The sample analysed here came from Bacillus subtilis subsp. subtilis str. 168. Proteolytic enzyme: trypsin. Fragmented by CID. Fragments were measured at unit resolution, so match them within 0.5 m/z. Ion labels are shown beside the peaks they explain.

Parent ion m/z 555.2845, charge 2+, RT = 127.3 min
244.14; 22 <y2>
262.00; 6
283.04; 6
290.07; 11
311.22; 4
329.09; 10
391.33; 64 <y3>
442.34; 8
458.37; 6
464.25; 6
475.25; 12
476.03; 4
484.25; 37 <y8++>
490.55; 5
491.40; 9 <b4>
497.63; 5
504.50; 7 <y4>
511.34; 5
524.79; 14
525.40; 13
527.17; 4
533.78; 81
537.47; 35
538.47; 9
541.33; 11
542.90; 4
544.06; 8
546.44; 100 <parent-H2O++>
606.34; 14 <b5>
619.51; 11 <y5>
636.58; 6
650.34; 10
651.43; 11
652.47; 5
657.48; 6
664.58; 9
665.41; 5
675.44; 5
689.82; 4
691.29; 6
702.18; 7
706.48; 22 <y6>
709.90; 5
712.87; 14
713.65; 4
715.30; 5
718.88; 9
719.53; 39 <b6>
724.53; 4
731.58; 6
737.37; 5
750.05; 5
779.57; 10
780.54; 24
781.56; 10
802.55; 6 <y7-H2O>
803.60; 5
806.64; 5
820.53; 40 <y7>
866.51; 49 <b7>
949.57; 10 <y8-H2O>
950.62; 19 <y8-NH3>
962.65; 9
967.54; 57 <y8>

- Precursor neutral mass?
  1108.554 Da, calculated as (m/z − 1.00728) × 2.

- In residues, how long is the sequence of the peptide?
  A total of 9 residues.

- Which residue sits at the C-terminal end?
  K, lysine.

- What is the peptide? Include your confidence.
  [+43.0058]-VFNSDIFPK, probability 85% or none of these, probability 15%

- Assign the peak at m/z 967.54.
  Identity of m/z 967.54: y8 - the last 8 residues (FNSDIFPK), charge 1+.